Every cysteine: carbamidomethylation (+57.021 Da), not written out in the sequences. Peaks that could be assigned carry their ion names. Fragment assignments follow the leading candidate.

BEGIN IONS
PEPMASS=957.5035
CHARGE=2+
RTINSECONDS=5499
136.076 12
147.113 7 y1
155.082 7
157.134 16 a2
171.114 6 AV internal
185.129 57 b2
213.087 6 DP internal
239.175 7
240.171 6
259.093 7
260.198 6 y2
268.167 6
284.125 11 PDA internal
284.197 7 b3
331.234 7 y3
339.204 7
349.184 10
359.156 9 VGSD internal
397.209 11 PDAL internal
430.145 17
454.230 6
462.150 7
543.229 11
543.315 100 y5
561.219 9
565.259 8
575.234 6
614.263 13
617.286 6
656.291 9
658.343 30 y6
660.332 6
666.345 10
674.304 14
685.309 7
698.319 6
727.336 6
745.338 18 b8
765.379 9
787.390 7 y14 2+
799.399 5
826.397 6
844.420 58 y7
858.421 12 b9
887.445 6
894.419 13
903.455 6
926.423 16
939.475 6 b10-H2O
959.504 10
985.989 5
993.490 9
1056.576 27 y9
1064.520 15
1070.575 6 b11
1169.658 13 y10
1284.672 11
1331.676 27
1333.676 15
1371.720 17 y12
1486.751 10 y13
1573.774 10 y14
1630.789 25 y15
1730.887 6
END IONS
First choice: IAVGSDSDLVIWDPDALK
Match confidence: 99%
Mods: none | Calculated mass: 1912.9782 Da | Measured neutral mass: 1912.992 Da

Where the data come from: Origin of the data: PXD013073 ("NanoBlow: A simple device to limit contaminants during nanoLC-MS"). Taxon: Mus musculus. Experimental condition: material: brain tryptic digest; dose: 100 ng peptide injected. The protease here was trypsin. Peptides were fragmented with HCD and the spectra were recorded on Q Exactive.